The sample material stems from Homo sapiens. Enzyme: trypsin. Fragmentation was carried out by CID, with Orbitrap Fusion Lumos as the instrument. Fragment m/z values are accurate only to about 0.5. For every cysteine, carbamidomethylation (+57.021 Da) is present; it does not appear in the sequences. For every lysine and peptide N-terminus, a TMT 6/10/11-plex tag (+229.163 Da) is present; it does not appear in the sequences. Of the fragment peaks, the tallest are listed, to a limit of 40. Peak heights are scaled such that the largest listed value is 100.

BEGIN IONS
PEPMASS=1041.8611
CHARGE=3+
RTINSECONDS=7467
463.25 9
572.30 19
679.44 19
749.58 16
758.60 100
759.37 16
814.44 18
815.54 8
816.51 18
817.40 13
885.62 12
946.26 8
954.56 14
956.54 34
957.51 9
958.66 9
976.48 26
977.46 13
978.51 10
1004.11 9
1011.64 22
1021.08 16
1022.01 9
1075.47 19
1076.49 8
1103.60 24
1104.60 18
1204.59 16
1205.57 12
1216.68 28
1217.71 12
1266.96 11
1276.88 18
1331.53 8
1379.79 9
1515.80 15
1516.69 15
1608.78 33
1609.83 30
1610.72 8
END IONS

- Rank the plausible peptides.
  INDLEAAFIYNDPTLEVCHSESK
Certainty: almost certain
Could also be: none in contention

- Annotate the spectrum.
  {"463.25": "y2+", "572.30": "b3+", "679.44": "y4+", "749.58": "y11-H2O++", "758.60": "y11++", "814.44": "b5+", "815.54": "b5+ iso1", "816.51": "y5+", "885.62": "b6+", "946.26": "y14-NH3++", "954.56": "y14++", "956.54": "b7+", "957.51": "b7+ iso1", "976.48": "y6+", "977.46": "y6+ iso1", "1075.47": "y7+", "1076.49": "y7+ iso1", "1103.60": "b8+", "1104.60": "b8+ iso1", "1204.59": "y8+", "1205.57": "y8+ iso1", "1216.68": "b9+", "1217.71": "b9+ iso1", "1266.96": "b20++", "1276.88": "y20++", "1331.53": "b21++", "1379.79": "b10+", "1515.80": "y11+", "1516.69": "y11+ iso1", "1608.78": "b12+", "1609.83": "b12+ iso1"}